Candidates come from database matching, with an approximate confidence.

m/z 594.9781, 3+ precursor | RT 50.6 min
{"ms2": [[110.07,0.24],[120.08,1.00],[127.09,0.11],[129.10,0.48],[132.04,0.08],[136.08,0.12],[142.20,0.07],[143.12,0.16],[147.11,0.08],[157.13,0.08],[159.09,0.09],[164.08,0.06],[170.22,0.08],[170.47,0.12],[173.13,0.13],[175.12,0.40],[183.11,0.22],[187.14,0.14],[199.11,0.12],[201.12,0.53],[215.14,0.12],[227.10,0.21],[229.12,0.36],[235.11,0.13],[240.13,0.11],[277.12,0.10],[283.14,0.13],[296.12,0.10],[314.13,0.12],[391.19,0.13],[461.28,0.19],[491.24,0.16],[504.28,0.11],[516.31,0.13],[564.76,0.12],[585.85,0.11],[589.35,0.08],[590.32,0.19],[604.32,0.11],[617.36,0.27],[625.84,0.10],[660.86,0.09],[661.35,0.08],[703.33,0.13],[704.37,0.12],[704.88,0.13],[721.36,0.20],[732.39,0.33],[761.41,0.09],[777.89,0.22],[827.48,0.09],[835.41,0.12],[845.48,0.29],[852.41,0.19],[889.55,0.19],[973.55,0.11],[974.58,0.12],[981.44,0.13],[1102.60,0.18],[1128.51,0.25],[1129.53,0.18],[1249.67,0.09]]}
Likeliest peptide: LDFSAFEKIDLLSER - almost certain
Modified residues: none
Molecular formula: C81H127N19O26
Theoretical neutral mass: 1781.9200 Da
Precursor mass error: -4.2 ppm
Bonds covered: 13 of 14
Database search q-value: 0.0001
Order taken from the database: S13-E14
Fragment assignments: imm. F at 120.08; y1 at 175.12; a2 at 201.12; b2 at 229.12; y3 at 391.19; y4 at 504.28; y5 at 617.36; y11 2+ at 660.86; y12 2+ at 704.37; y6 at 732.39; y14 2+ at 835.41; y7 at 845.48; y8 at 973.55; y9 at 1102.60; y10 at 1249.67

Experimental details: Proteolysis: trypsin. How were the spectra acquired? On Orbitrap Exploris 480, using HCD.